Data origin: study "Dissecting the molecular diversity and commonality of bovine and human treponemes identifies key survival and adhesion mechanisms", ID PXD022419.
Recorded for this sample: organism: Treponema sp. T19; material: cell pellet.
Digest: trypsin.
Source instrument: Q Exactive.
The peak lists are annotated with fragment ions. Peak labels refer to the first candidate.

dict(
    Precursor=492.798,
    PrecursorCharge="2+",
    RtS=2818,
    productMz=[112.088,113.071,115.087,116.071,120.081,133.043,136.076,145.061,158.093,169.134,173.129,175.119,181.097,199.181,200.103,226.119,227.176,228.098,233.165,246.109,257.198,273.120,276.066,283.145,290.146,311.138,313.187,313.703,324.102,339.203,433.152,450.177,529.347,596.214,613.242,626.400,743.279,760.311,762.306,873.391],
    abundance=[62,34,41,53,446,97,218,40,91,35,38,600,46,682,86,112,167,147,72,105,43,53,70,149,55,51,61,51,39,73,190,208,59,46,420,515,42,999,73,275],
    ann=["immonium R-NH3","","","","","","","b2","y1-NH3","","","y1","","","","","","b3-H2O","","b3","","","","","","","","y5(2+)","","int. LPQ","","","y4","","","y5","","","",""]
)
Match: SGTLPQLLR
Posterior probability: 99%
Share of listed intensity explained: 26%
Likely also present: ILFYC(cam)DR/2 at m/z 493.74, with b2 227.176, y2 290.146, y3 450.177, y4 613.242, y5 760.311, y6 873.391